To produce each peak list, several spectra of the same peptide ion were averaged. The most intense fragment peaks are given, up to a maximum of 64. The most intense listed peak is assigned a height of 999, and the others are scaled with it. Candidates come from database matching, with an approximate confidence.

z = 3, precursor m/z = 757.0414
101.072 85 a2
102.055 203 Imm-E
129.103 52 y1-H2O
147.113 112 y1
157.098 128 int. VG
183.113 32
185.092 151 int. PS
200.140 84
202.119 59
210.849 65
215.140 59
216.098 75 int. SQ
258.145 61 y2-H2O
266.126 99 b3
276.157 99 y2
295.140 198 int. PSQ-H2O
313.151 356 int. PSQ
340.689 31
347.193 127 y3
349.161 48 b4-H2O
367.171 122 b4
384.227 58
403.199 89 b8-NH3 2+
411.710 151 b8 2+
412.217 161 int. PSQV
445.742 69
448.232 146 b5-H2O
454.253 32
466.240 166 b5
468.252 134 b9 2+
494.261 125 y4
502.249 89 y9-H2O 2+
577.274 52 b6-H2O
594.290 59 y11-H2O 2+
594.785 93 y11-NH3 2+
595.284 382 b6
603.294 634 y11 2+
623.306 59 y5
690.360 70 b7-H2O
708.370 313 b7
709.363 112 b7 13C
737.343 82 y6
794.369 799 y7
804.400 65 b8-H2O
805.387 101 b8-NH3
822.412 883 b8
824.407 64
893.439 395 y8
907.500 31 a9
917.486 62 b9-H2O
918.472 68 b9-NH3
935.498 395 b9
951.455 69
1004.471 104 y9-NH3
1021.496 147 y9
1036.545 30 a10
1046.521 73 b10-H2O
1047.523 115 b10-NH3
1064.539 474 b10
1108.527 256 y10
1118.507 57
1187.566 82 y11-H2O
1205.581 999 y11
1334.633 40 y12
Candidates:
1. GAHTVELNLEPSQVGNEFAEK (confidence 0.99)
Theoretical neutral mass: 2268.1022 Da
Bonds covered: 18 of 20
Source protein: NAD-dependent protein deacylase (cobB, P75960)
Order not shown by the fragments: G1-H3

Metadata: The sample was obtained from Escherichia coli. Fragmentation was done with HCD.